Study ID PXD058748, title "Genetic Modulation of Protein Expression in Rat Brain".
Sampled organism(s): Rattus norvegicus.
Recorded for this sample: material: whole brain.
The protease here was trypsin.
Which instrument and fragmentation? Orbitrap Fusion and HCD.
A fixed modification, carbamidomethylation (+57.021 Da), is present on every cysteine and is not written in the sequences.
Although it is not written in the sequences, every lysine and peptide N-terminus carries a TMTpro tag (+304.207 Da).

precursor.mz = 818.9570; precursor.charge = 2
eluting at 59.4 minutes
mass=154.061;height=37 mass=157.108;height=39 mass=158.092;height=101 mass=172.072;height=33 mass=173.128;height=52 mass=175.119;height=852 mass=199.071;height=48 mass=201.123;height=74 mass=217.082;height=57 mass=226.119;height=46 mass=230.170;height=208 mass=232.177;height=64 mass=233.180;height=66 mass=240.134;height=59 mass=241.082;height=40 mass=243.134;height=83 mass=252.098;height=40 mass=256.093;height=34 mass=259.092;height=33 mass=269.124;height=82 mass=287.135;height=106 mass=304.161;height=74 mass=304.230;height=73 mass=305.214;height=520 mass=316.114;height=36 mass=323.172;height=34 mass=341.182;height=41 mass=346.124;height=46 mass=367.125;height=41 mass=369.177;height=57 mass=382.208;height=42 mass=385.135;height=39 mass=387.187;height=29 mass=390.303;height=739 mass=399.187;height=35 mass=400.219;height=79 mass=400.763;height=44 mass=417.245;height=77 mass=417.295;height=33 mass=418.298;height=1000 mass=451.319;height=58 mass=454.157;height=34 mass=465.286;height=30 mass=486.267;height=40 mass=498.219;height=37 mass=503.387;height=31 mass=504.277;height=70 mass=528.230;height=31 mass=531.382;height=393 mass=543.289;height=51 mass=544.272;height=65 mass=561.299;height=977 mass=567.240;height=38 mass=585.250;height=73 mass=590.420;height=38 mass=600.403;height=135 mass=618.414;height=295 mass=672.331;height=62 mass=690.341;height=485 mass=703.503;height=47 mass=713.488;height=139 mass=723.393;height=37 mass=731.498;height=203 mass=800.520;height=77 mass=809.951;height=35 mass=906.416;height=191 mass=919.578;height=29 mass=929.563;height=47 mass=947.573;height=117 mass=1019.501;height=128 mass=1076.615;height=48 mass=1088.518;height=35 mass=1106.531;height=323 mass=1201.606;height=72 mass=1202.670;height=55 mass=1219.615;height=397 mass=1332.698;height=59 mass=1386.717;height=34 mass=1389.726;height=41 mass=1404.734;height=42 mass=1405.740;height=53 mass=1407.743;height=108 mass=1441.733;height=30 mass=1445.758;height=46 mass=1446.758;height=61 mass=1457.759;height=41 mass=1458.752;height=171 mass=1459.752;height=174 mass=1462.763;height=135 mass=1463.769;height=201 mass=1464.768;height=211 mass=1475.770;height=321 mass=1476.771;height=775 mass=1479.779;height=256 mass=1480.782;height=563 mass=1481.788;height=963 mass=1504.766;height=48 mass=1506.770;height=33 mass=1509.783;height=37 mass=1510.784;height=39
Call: ILSLSEEGSLER [firm]
Mods: only the fixed ones | Precursor mass error: -0.6 ppm | Bonds covered: 10 of 11 | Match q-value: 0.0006 | Protein match: Rap guanine nucleotide exchange factor 2 (Rapgef2, F1M386) | Measured neutral mass: 1635.899 Da | Order not fixed by the main ion series: S5-E6
Assigned peaks: 157.108: y(1)-H2O, 158.092: y(1)-NH3, 173.128: int(LS-CO), 175.119: y(1), 199.071: int(SE-H2O), 201.123: int(LS), 217.082: int(SE), 241.082: int(EE-H2O), 243.134: int(LE), 259.092: int(EE), 287.135: y(2)-NH3, 304.161: y(2), 305.214: whole tag, 316.114: int(EEG), 346.124: int(SEE), 387.187: int(EGSL), 390.303: a(1), 400.219: y(3)-NH3, 417.245: y(3), 418.298: b(1), 486.267: y(4)-H2O, 503.387: a(2), 504.277: y(4), 531.382: b(2), 543.289: y(5)-H2O, 544.272: y(5)-NH3, 561.299: y(5), 590.420: a(3), 600.403: b(3)-H2O, 618.414: b(3), 672.331: y(6)-H2O, 690.341: y(6), 703.503: a(4), 713.488: b(4)-H2O, 731.498: b(4), 800.520: b(5)-H2O, 809.951: prec-H2O²⁺, 906.416: y(8), 919.578: a(6), 929.563: b(6)-H2O, 947.573: b(6), 1019.501: y(9), 1076.615: b(7), 1088.518: y(10)-H2O, 1106.531: y(10), 1201.606: y(11)-H2O, 1219.615: y(11)